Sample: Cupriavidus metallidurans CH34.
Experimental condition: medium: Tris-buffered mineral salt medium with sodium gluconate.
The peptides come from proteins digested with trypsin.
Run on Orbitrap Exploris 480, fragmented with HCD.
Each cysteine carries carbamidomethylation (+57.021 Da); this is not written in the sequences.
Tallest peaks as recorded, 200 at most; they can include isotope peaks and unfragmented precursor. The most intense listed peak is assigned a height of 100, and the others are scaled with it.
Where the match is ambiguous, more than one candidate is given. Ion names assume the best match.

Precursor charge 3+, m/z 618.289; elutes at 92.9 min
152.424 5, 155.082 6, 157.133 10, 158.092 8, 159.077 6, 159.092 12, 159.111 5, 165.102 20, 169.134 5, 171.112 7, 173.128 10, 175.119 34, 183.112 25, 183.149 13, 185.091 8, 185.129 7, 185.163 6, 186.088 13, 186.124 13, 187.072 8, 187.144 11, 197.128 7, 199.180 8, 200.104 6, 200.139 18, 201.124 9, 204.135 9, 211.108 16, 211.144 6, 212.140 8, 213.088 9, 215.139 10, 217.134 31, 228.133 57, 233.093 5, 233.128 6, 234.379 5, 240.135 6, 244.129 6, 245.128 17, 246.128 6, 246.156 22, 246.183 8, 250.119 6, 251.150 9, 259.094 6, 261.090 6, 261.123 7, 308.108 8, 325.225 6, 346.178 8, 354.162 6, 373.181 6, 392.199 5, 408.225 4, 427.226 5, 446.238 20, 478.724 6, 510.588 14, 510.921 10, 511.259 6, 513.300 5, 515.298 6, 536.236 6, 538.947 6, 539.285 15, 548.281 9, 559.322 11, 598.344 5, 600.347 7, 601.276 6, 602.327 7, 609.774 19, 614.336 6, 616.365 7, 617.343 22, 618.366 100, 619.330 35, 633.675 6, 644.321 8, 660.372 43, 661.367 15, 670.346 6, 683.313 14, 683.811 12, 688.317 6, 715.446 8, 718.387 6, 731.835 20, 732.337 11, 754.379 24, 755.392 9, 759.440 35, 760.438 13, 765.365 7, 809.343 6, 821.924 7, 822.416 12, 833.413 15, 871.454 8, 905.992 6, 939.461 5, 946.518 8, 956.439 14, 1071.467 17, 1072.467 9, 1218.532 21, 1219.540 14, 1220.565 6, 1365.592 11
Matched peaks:
* 158.092 = y1-NH3+
* 175.119 = y1+
* 200.139 = a2+
* 211.108 = b2-NH3+
* 228.133 = b2+
* 246.156 = y2+
* 373.181 = b3-H2O+
* 392.199 = PFF internal
* 478.724 = y8++
* 536.236 = y9++
* 609.774 = y10++
* 683.313 = y11++
* 683.811 = y11++ isotope
* 731.835 = y12++
* 732.337 = y12++ isotope
* 754.379 = y6+
* 765.365 = b6-NH3+
* 956.439 = y8+
* 1071.467 = y9+
* 1072.467 = y9+ isotope
* 1218.532 = y10+
* 1219.540 = y10+ isotope
* 1365.592 = b11+
Candidate: LNYPFFDSDHELEAR
Confidence: 99%
PTMs: none
Molecular formula: C84H117N21O27
Intensity explained: 28%
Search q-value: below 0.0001
Protein's organism: Cupriavidus metallidurans
Observed mass: 1851.845 Da
Order not fixed by the main ion series: L1-N2, S8-D9, H10-E11, L12-E13